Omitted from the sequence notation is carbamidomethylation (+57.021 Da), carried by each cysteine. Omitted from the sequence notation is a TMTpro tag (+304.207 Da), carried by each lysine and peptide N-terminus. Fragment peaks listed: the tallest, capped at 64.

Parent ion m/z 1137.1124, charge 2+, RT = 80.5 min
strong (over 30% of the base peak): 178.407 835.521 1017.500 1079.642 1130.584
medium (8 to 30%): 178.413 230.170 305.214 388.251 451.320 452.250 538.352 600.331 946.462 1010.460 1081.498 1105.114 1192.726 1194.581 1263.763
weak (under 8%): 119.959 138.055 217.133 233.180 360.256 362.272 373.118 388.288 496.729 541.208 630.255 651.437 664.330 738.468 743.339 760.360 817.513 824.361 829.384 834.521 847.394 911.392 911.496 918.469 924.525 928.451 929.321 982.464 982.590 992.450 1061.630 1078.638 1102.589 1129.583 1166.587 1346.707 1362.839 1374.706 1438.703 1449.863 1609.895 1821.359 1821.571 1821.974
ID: M[Oxidation]PDCSVALPFPSISK - near certain, 99%
PTMs: oxidation on M1 | Bond coverage: 13 of 14 | Source protein: Mediator of DNA damage checkpoint protein 1 (MDC1, Q14676) | Position in protein: 59-73 | Protein's organism: Homo sapiens | Residues whose order the peaks leave open: P2-D3
What each peak is:
* 305.214 = tag ion
* 373.118 = PDC internal
* 451.320 = y1
* 452.250 = b1
* 538.352 = y2
* 600.331 = b3-CH4SO
* 630.255 = PDCSVA internal
* 651.437 = y3
* 664.330 = b3
* 738.468 = y4
* 760.360 = b4-CH4SO
* 817.513 = y5-H2O
* 824.361 = b4
* 835.521 = y5
* 847.394 = b5-CH4SO
* 911.392 = b5
* 911.496 = y14++
* 946.462 = b6-CH4SO
* 982.464 = a6
* 982.590 = y6
* 992.450 = b6-H2O
* 1010.460 = b6
* 1017.500 = b7-CH4SO
* 1061.630 = y7-H2O
* 1079.642 = y7
* 1081.498 = b7
* 1105.114 = p-CH4SO++
* 1130.584 = b8-CH4SO
* 1166.587 = a8
* 1192.726 = y8
* 1194.581 = b8
* 1263.763 = y9
* 1362.839 = y10
* 1374.706 = b10-CH4SO
* 1438.703 = b10
* 1449.863 = y11
* 1609.895 = y12
* 1821.974 = y14

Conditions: Species of origin: Homo sapiens. Recorded for this sample: strain: HCT116; material: cell lysate; extract: soluble fraction after 48-58 °C heat gradient; multiplexed treatments: water control, O-acetyl-ADP-ribose, ADP-ribose, nicotinamide, NAD, AMP (1 mM each). For digestion, trypsin was used. The instrument was Orbitrap Fusion Lumos, and the fragmentation method was HCD.